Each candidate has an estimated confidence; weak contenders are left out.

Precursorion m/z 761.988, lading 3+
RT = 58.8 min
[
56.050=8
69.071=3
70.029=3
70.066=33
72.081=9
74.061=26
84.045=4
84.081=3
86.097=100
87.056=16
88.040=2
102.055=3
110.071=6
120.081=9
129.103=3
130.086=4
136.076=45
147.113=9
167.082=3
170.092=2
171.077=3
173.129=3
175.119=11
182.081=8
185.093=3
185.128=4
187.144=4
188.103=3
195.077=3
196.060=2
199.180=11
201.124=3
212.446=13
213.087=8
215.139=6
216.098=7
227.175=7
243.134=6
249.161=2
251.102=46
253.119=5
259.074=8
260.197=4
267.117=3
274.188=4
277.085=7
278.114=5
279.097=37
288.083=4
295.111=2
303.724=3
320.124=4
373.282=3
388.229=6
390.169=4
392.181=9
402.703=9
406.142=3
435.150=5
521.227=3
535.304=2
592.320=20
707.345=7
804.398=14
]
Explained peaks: 175.12 (y1 +R); 274.19 (y2 +V); 388.23 (y3 +N); 535.30 (y4 +F); 592.32 (y5 +G); 707.35 (y6 +D); 804.40 (y7 +P); 402.70 (y7^2+); 279.10 (b2 +DY); 392.18 (b3 +I); 521.23 (b4 +E); 88.04 (a1); 251.10 (a2); 185.09 (int. PD-CO); 188.10 (int. NT-CO); 213.09 (int. PD); 215.14 (int. IE-CO); 216.10 (int. NT); 243.13 (int. IE); 259.07 (int. EM(ox)-H2O); 267.12 (int. M(ox)F-CO); 277.09 (int. EM(ox)); 278.11 (int. YN); 288.08 (int. GDD); 295.11 (int. M(ox)F); 320.12 (int. FGD); 390.17 (int. IEM(ox)); 435.15 (int. FGDD); 70.07 (Imm-P); 72.08 (Imm-V); 74.06 (Imm-T); 84.05 (Imm-E-H2O); 86.10 (Imm-L/I); 87.06 (Imm-N); 102.06 (Imm-E); 120.08 (Imm-F); 136.08 (Imm-Y)
Peptide: DYIEM(ox)FGDDYNTPDGFNVR
Probability: 0.99
Not ruled out: none
Theoretical neutral mass: 2282.9426 Da
Source protein: UDP-glucose 4-epimerase (FTRO_0070890, A0A3F3H110)
Species: Fructobacillus tropaeoli
Precursor neutral mass: 2282.942 Da
Residues whose order the peaks leave open: D1-Y2, M5-T12

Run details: This one is from Fructobacillus tropaeoli. The sample: strain: CRL 2034; material: cell-free extract; medium: MRSf; time: 24 h growth; extract: size-exclusion chromatography selenium peak fraction, trypsin digest. Proteolysis: trypsin. Data were collected with HCD fragmentation on Q Exactive HF.